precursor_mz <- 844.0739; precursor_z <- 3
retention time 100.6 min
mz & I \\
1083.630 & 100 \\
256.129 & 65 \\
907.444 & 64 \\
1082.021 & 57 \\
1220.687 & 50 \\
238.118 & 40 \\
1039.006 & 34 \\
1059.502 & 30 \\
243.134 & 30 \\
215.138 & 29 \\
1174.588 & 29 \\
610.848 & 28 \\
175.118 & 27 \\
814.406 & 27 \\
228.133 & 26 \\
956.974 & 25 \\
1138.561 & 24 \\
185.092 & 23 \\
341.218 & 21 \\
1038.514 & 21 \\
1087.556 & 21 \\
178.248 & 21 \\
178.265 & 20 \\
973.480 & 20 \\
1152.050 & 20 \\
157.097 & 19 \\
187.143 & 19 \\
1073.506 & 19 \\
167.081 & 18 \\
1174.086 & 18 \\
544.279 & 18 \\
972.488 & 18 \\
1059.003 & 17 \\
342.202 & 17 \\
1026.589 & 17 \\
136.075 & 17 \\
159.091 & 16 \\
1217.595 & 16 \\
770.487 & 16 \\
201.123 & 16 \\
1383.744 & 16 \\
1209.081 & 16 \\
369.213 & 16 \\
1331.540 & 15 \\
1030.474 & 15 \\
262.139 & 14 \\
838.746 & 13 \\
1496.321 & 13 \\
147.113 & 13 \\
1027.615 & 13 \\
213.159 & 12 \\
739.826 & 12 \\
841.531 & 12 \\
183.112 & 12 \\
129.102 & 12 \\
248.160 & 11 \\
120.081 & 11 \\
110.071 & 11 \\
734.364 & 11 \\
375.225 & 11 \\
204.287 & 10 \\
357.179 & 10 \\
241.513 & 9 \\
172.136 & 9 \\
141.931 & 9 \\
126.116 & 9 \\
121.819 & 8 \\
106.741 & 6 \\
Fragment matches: 120.081 [Imm-F] | 129.102 [y1-H2O] | 147.113 [y1] | 159.091 [Imm-W] | 228.133 [b2] | 262.139 [y2] | 375.225 [y3] | 544.279 [y9++] | 734.364 [y6] | 972.488 [y8-H2O] | 973.480 [y16++] | 1030.474 [y17++] | 1059.003 [y18++] | 1059.502 [y18++ isotope] | 1087.556 [y9] | 1152.050 [y19++] | 1209.081 [y20++]
Leading candidate: INWGNFDRPDDLPQQMDILDK
Estimated confidence: almost certain, 99%
Elemental formula: C111H168N30O36S | Theoretical neutral mass: 2529.1958 Da | Error: +1.6 ppm | Matched intensity: 20% | Bonds covered: 10 of 20 | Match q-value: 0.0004 | Neutral mass: 2529.200 Da

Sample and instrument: Conditions of this sample: organism: Saccharomyces cerevisiae. Cleaved with trypsin. The spectra were recorded with HCD fragmentation.